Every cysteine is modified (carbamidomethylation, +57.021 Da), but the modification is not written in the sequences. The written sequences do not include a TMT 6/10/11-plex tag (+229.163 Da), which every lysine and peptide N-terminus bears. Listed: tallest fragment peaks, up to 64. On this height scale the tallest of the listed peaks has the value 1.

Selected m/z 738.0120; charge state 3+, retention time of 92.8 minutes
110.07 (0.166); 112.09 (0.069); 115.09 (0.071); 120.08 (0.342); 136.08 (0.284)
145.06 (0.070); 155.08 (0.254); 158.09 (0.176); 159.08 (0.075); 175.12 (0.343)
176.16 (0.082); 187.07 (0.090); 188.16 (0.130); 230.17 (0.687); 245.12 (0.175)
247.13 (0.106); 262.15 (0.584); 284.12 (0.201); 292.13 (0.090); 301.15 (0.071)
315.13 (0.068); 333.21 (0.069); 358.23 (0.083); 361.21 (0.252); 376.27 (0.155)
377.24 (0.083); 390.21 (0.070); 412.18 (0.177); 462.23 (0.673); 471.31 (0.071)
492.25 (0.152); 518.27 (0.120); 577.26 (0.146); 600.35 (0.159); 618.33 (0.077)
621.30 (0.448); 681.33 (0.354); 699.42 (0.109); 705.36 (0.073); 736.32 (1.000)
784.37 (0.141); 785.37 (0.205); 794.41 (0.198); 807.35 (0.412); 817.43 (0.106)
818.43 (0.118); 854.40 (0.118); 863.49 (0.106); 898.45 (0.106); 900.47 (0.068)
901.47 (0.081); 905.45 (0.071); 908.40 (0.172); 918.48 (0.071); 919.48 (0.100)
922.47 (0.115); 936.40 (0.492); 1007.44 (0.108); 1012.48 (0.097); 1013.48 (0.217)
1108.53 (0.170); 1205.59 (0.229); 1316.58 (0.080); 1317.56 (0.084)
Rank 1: MMEDAEAPGEQLYQQSR
Confidence in the match: 99%
Other candidates: -
Formula: C89[13C]4H147N24[15N]O33S2
Theoretical neutral mass: 2211.0139 Da
Bonds covered: 14 of 16
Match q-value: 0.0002
Protein: UPF0449 protein C19orf25 (C19orf25, Q9UFG5)
Species: Homo sapiens
Order not fixed by the main ion series: E3-D4, G9-E10
Assignments:
175.12: y1
262.15: y2
390.21: y3
518.27: y4
681.33: y5
794.41: y6
922.47: y7
1108.53: y9
1205.59: y10
361.21: b1
492.25: b2
736.32: b4
807.35: b5
936.40: b6
1007.44: b7
158.09: y1-NH3
245.12: y2-NH3
905.45: y7-NH3
333.21: a1
908.40: a6
155.08: internal-PG
159.08: internal-DA-CO
187.07: internal-DA
284.12: internal-PGE
292.13: internal-YQ
315.13: internal-GEQ
412.18: internal-PGEQ
112.09: imm. R-NH3
136.08: imm. Y
230.17: whole tag

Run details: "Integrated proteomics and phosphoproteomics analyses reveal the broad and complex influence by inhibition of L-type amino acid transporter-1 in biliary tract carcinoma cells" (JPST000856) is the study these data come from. Origin (species): Homo sapiens. Sample conditions: strain: KKU-213; material: biliary tract cancer cells; extract: whole proteome. Proteins were digested with trypsin. The instrument in this experiment was Q Exactive.